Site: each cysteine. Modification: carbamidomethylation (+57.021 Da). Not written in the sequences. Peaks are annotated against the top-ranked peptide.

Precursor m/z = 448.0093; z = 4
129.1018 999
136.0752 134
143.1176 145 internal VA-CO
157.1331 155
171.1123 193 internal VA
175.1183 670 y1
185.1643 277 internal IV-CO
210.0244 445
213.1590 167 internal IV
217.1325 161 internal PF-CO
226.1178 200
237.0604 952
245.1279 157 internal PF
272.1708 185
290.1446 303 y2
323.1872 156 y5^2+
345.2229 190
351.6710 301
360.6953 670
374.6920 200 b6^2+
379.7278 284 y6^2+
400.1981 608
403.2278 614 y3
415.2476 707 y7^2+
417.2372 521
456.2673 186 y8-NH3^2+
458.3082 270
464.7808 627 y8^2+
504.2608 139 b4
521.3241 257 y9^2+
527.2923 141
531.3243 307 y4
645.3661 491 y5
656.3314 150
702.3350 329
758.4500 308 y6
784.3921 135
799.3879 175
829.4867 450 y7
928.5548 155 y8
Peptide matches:
1. SKKCPFIVALNKIDR (prob. 0.99)
Modifications: only the fixed ones
Explained intensity: 51%
Backbone bonds with an ion: 10 of 14
Stretches of unproven order: S1-C4, P5-F6

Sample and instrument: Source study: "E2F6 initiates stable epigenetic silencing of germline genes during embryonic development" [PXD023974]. The biological material was derived from Mus musculus. MS/MS acquired on Q Exactive Plus.